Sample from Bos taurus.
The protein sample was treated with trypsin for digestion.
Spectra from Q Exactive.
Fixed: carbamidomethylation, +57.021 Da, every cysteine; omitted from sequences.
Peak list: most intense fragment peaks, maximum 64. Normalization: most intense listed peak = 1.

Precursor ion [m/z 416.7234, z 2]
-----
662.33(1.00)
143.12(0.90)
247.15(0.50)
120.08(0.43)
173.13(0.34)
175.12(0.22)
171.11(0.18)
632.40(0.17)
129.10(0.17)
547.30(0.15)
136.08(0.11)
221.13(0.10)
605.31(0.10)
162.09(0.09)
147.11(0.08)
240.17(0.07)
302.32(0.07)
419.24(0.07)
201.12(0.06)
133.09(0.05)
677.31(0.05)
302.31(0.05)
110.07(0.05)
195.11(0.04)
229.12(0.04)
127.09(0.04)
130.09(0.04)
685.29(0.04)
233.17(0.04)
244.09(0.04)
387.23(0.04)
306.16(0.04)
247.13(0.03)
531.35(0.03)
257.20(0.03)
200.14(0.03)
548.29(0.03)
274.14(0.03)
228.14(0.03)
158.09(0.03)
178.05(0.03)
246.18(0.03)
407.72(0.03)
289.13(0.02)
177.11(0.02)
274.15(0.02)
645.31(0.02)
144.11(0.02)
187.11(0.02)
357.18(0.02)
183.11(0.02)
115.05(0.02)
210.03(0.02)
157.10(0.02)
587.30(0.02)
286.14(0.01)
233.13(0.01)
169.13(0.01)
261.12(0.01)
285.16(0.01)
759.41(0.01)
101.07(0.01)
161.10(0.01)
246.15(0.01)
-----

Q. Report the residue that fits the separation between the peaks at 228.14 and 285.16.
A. The observed gap, 57.02, agrees with the residue mass of glycine (G), 57.02.

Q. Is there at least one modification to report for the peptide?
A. No.

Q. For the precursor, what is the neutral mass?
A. 831.432 Da, where the mass equals 2 times (m/z − 1.00728).

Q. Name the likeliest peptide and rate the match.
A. GLGGELMR (99%)

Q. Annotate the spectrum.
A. 115.05 internal GG, 143.12 a2, 158.09 y1-NH3, 171.11 b2, 175.12 y1, 200.14 a3, 228.14 b3, 244.09 internal GGE, 285.16 b4, 289.13 y2-NH3, 306.16 y2, 357.18 internal LGGE, 407.72 precursor-H2O²⁺, 419.24 y3, 548.29 y4, 587.30 y5-H2O, 605.31 y5, 645.31 y6-NH3, 662.33 y6

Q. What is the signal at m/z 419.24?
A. You are looking at y3 at m/z 419.24, which corresponds to the last 3 residues (LMR), charge 1+.

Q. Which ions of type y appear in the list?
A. y1, y2, y3, y4, y5 and y6.

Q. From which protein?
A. Tubulin-specific chaperone D (TBCD, Q28205), residues 677 to 684.

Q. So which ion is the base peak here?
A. Ion: y6. m/z: 662.33. Corresponds to the last 6 residues (GGELMR), charge 1+.